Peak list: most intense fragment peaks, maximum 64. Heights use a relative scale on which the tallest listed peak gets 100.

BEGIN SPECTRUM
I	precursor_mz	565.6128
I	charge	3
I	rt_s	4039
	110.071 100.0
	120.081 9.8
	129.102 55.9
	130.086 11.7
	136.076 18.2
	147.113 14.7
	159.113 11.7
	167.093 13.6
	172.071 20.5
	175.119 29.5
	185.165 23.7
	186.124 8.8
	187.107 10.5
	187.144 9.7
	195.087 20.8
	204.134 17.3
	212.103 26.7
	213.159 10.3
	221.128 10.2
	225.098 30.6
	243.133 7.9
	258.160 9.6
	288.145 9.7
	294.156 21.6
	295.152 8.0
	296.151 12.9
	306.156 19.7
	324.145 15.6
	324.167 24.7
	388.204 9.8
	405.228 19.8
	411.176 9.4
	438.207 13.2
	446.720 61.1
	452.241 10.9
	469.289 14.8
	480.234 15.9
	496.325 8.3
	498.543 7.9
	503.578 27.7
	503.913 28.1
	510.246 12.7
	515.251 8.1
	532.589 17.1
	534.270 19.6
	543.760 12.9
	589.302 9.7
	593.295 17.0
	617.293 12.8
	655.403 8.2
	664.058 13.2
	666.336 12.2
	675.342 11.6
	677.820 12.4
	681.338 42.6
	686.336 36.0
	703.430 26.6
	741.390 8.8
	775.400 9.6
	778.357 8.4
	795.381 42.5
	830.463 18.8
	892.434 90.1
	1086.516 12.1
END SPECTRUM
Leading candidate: VSHWVGHPNFEMVR (0.99)
Chemical formula: C77H111N23O19S
Calculated monoisotopic mass: 1693.8147 Da
Backbone bonds with an ion: 12 of 13
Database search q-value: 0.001
From protein: UDP-glucuronate decarboxylase (A0A0F7SHV6)
Location: 129-142
Termini: one end was not made by the enzyme
Identified fragments:
175.119: y1
405.228: y3
534.270: y4
681.338: y5
795.381: y6
892.434: y7
446.720: y7++
515.251: y8++
1086.516: y9
543.760: y9++
593.295: y10++
686.336: y11++
503.578: y12+++
532.589: y13+++
187.107: b2
324.167: b3
510.246: b4
666.336: b6
388.204: y3-NH3
778.357: y6-NH3
438.207: y7-NH3++
677.820: y11-NH3++
306.156: b3-H2O
159.113: a2
167.093: int(GH-CO)
195.087: int(GH)
212.103: int(PN)
225.098: int(SH)
294.156: int(VGH)
296.151: int(HW-CO)
324.145: int(HW)
411.176: int(SHW)
480.234: int(HWVG)
110.071: imm. H
120.081: imm. F
503.913: y12+++ 13C

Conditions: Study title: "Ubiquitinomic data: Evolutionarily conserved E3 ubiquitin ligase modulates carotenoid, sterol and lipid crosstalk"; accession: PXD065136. The biological material was derived from Phaffia rhodozyma. The sample: strain: CBS 6938; genotype: wild type; material: cells; time: 12 h culture; extract: K-ε-GG ubiquitin remnant peptide enrichment. Protease used: trypsin. Peptides were fragmented with HCD and the spectra were recorded on Q Exactive HF-X.